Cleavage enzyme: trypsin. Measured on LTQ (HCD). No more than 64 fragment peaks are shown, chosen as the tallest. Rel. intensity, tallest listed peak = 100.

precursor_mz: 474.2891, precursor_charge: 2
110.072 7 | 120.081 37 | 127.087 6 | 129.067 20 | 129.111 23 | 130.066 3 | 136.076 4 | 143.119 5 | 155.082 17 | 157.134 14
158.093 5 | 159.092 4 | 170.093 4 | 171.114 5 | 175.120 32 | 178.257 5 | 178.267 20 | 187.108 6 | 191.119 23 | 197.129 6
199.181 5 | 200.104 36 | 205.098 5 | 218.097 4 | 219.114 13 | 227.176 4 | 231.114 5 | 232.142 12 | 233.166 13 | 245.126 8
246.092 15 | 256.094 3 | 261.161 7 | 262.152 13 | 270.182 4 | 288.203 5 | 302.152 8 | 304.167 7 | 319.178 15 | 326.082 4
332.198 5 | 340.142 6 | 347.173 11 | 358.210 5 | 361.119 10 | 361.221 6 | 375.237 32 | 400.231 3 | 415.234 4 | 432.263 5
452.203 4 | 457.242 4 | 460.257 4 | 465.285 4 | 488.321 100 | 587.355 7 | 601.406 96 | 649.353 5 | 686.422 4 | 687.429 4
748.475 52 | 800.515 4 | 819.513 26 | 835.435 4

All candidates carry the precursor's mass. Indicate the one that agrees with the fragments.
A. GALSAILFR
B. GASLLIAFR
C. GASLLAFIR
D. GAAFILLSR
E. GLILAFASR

Answer: D

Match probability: 0.99
What each peak is: 175.120 -> y1, 262.152 -> y2, 375.237 -> y3, 488.321 -> y4, 601.406 -> y5, 748.475 -> y6, 819.513 -> y7, 129.067 -> b2, 200.104 -> b3, 347.173 -> b4, 460.257 -> b5, 686.422 -> b7, 158.093 -> y1-NH3, 245.126 -> y2-NH3, 358.210 -> y3-NH3, 319.178 -> a4, 432.263 -> a5, 465.285 -> precursor-H2O 2+, 191.119 -> int. AF-CO, 199.181 -> int. IL-CO, 219.114 -> int. AF, 227.176 -> int. IL, 233.166 -> int. FI-CO, 261.161 -> int. FI, 332.198 -> int. AFI, 120.081 -> imm. F